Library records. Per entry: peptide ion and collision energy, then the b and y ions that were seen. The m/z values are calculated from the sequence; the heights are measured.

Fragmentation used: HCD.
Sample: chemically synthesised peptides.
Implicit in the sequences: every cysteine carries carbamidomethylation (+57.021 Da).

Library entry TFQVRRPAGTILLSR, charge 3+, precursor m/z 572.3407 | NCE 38
175.119 ... 999 y1 / 249.123 ... 256 b2 / 262.151 ... 143 y2 / 375.235 ... 249 y3 / 377.182 ... 113 b3 /
394.730 ... 282 b6++ / 464.285 ... 49 y9++ / 488.319 ... 533 y4 / 507.286 ... 64 b9++ / 542.335 ... 223 y10++ /
557.809 ... 187 b10++ / 601.403 ... 193 y5 / 614.352 ... 377 b11++ / 632.352 ... 49 b5 / 670.893 ... 648 b12++ /
702.451 ... 111 y6 / 727.436 ... 302 b13++ / 733.949 ... 81 y13++ / 759.472 ... 413 y7 / 770.952 ... 195 b14++ /
788.453 ... 63 b6 / 830.509 ... 130 y8 / 885.505 ... 220 b7 / 927.562 ... 522 y9

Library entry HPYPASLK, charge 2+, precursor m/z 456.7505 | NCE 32
147.113 ... 999 y1 / 235.119 ... 569 b2 / 260.197 ... 176 y2 / 347.229 ... 100 y3 / 388.221 ... 219 y7++ /
515.319 ... 845 y5 / 678.382 ... 273 y6 / 775.435 ... 857 y7

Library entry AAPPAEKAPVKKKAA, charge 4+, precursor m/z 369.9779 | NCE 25
143.081 ... 416 b2 / 161.092 ... 27 y2 / 240.134 ... 33 b3 / 273.192 ... 16 y5++ / 289.187 ... 59 y3 /
371.253 ... 82 y7++ / 406.771 ... 59 y8++ / 408.224 ... 23 b5 / 413.259 ... 104 y12+++ / 417.282 ... 39 y4 /
439.606 ... 32 b13+++ / 445.610 ... 999 y13+++ / 469.289 ... 131 y14+++ / 470.819 ... 120 y9++ / 535.340 ... 61 y10++ /
545.377 ... 43 y5 / 619.385 ... 221 y12++ / 644.445 ... 21 y6 / 741.498 ... 102 y7 / 812.535 ... 54 y8 /
940.630 ... 27 y9

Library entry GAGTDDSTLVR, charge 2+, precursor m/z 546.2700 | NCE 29
129.066 ... 244 b2 / 175.119 ... 172 y1 / 186.087 ... 129 b3 / 274.187 ... 133 y2 / 287.135 ... 118 b4 /
387.271 ... 124 y3 / 402.162 ... 39 b5 / 403.206 ... 12 y7++ / 453.730 ... 65 y8++ / 482.241 ... 52 y9++ /
488.319 ... 206 y4 / 517.189 ... 17 b6 / 517.759 ... 24 y10++ / 575.351 ... 473 y5 / 690.378 ... 562 y6 /
805.405 ... 999 y7 / 906.453 ... 182 y8 / 963.474 ... 472 y9

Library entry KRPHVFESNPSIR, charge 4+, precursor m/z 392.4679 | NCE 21
175.119 ... 83 y1 / 236.648 ... 999 y4++ / 285.203 ... 39 b2 / 288.203 ... 278 y2 / 298.836 ... 19 b7+++ /
309.695 ... 64 b5++ / 365.861 ... 35 b9+++ / 375.235 ... 520 y3 / 383.230 ... 92 b6++ / 447.751 ... 314 b7++ /
472.288 ... 722 y4 / 475.241 ... 29 y8++ / 491.267 ... 390 b8++ / 519.315 ... 48 b4 / 548.288 ... 648 b9++ /
586.331 ... 21 y5 / 618.383 ... 47 b5 / 640.331 ... 25 b11++ / 765.452 ... 24 b6

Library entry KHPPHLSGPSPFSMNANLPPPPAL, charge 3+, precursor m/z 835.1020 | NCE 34
132.102 ... 52 y1 / 203.139 ... 45 y2 / 266.161 ... 231 b2 / 299.166 ... 18 b5++ / 300.192 ... 430 y3 /
363.214 ... 194 b3 / 397.245 ... 999 y4 / 427.735 ... 9 b8++ / 460.267 ... 183 b4 / 494.297 ... 465 y5 /
519.778 ... 27 b10++ / 568.304 ... 16 b11++ / 591.350 ... 507 y6 / 597.326 ... 23 b5 / 641.838 ... 54 b12++ /
685.354 ... 82 b13++ / 710.410 ... 27 b6 / 750.874 ... 65 b14++ / 797.442 ... 20 b7 / 807.896 ... 101 b15++ /
843.414 ... 173 b16++ / 854.463 ... 17 b8 / 900.436 ... 326 b17++ / 956.978 ... 288 b18++ / 1005.504 ... 43 b19++ /
1038.548 ... 28 b10 / 1054.031 ... 26 b20++